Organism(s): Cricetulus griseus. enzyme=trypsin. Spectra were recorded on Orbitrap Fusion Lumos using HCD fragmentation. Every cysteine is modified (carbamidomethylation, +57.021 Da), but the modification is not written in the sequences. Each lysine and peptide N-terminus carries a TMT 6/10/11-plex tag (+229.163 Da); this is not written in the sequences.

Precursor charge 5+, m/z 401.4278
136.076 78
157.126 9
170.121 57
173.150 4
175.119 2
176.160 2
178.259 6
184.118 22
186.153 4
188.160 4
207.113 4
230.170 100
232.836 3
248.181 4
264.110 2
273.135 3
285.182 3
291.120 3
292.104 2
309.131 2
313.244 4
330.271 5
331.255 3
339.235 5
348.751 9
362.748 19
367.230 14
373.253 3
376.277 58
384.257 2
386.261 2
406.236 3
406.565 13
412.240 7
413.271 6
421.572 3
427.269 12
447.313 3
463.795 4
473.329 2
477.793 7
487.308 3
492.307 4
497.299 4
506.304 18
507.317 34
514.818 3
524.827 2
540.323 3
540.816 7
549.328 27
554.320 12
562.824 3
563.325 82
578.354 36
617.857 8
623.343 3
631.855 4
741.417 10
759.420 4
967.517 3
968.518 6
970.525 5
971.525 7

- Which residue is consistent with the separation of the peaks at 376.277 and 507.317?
  The residue matching the gap of 131.040 is methionine (M), residue mass 131.040.

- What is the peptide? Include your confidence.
  HKETGNHYAMK
Match probability: 0.99

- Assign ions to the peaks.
  * 136.08 = immonium Y
* 184.12 = b1^2
* 230.17 = cleaved tag
* 285.18 = b3^3
* 309.13 = int GNH
* 339.24 = a1
* 362.75 = b2^2
* 367.23 = b1
* 376.28 = y1
* 421.57 = b7^3
* 427.27 = b3^2
* 477.79 = b4^2
* 487.31 = int KE
* 497.30 = b5-H2O^2
* 506.30 = b5^2
* 507.32 = y2
* 554.32 = b6-H2O^2
* 563.33 = b6^2
* 578.35 = y3
* 623.34 = b7-NH3^2
* 631.86 = b7^2
* 741.42 = y4

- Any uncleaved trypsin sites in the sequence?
  Cleavage was missed after K2, for a total of 1.

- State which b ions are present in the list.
  b1, b2, b3, b4, b5, b6 and b7.

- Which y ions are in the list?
  y1, y2, y3 and y4.

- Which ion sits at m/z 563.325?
  At m/z 563.325 the ion is b6^2, which denotes the first 6 residues (HKETGN), charge 2+.